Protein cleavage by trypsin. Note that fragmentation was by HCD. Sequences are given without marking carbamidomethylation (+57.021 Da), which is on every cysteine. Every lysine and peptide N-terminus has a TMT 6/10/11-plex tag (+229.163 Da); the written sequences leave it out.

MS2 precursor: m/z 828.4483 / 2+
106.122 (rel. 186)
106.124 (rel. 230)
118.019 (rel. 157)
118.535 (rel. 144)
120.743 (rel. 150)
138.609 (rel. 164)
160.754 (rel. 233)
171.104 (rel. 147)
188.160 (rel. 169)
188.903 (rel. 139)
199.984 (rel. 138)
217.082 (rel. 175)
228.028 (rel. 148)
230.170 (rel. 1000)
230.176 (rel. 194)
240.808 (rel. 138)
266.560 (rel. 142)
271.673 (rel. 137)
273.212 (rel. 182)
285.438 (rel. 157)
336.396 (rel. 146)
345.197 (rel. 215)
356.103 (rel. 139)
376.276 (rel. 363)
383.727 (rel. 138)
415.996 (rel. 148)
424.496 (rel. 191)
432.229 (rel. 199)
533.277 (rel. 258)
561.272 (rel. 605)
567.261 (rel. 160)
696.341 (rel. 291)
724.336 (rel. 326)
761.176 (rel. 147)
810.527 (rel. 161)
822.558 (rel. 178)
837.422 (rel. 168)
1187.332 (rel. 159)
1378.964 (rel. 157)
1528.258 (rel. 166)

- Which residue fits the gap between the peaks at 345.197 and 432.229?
  For a gap of 87.032, the match is serine (S), with residue mass 87.032.

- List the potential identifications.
  1) DSEYISENIK, confident, 99%

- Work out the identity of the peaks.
  230.170: cleaved tag; 345.197: b1+; 376.276: y1+; 432.229: b2+; 533.277: a3+; 561.272: b3+; 696.341: a4+; 724.336: b4+; 837.422: b5+

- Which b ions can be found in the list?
  b1, b2, b3, b4 and b5.

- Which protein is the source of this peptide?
  Apolipophorins (apolpp, Q9V496), residues 2434 to 2443.